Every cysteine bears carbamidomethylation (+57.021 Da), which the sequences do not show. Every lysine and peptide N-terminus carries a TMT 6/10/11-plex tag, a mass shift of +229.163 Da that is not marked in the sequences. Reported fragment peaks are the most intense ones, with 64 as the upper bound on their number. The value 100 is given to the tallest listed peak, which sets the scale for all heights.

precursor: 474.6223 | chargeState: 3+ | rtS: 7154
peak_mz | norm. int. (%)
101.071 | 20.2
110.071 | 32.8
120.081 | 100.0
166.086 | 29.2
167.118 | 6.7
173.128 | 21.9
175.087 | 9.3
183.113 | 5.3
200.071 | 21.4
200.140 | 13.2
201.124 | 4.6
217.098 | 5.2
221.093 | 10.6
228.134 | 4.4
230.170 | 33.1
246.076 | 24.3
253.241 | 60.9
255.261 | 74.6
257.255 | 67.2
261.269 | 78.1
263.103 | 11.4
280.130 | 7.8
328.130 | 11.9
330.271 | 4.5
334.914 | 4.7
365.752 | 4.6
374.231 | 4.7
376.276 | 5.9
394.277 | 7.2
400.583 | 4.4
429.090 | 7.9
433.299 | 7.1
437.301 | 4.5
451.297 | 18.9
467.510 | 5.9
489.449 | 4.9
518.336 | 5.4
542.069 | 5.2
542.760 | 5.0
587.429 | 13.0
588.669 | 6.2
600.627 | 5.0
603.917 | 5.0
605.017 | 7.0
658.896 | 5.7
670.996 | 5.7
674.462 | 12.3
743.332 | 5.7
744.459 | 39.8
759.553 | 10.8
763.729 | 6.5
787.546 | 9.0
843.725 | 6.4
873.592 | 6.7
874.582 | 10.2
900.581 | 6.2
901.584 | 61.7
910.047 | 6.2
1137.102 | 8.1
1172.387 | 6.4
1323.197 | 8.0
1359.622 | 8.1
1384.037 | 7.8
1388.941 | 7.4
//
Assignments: {"y1 +F": 166.086, "y2 +N": 280.130, "b1 +K": 587.429, "b2 +S": 674.462, "b3 +I": 787.546, "b3 2+": 394.277, "b4 +N": 901.584, "b4 2+": 451.297, "y2-NH3": 263.103, "a3": 759.553, "a4": 873.592, "immonium Q": 101.071, "immonium F": 120.081, "cleaved tag": 230.170}
Ranked matches:
1. KSINIQNF | 0.99
PTMs: only the fixed ones | Formula: C59[13C]8H110N14[15N]2O17 | Error: +0.5 ppm | Matched intensity: 33% | Cleavages seen: 6 of 7 | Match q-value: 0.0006 | Order not fixed by the main ion series: I5-Q6

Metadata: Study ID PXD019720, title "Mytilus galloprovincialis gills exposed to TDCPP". The sample was sourced from Mytilus galloprovincialis. Sample conditions: run type: fraction series; material: gills; mixed conditions: control, solvent control (acetone) and TDCPP 10 µg/L at 7 and 28 days; extract: high pH reversed-phase peptide fraction; fraction: fraction 7. The digestion used trypsin. Recorded on LTQ Orbitrap Elite.